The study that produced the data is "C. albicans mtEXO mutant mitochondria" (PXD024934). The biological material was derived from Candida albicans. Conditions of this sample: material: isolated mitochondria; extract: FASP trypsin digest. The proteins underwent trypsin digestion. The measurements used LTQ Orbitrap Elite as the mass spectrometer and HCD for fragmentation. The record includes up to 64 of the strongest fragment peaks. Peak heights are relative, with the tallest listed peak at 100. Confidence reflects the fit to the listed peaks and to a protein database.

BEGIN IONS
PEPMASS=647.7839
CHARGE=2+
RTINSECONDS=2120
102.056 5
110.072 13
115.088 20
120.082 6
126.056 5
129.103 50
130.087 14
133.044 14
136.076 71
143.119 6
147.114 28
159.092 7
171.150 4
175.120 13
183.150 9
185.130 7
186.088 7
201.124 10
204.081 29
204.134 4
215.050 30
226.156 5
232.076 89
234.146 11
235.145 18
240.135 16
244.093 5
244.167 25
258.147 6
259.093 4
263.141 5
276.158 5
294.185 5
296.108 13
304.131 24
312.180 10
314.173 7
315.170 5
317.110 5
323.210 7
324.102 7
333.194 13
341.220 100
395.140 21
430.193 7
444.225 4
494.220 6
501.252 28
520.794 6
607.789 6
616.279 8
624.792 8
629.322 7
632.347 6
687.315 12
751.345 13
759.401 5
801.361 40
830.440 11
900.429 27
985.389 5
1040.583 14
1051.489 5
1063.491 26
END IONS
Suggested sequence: AC[+57.0215]YVNADC[+57.0215]PPK [confident]
Formula: C54H83N15O18S2
Error: +3.9 ppm
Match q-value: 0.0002
Protein: Mitochondrial 54S ribosomal protein MRPL50 (CAALFM_C207030CA, A0A1D8PHU0)
Protein positions: 72-82
Fragment annotation: 341.220 y3 | 232.076 b2 | 136.076 imm(Y) | 129.103 y1-H2O | 801.361 y7 | 204.081 a2 | 501.252 y4 | 147.114 y1 | 900.429 y8 | 1063.491 y9 | 244.167 y2 | 395.140 b3 | 235.145 internal YV-CO | 133.044 imm(C(cam)) | 130.087 y1-NH3 | 296.108 internal C[+57.0215]Y-CO | 687.315 y6 | 616.279 y5 | 186.088 internal NA | 323.210 y3-H2O | 324.102 internal C[+57.0215]Y | 263.141 internal YV | 226.156 y2-H2O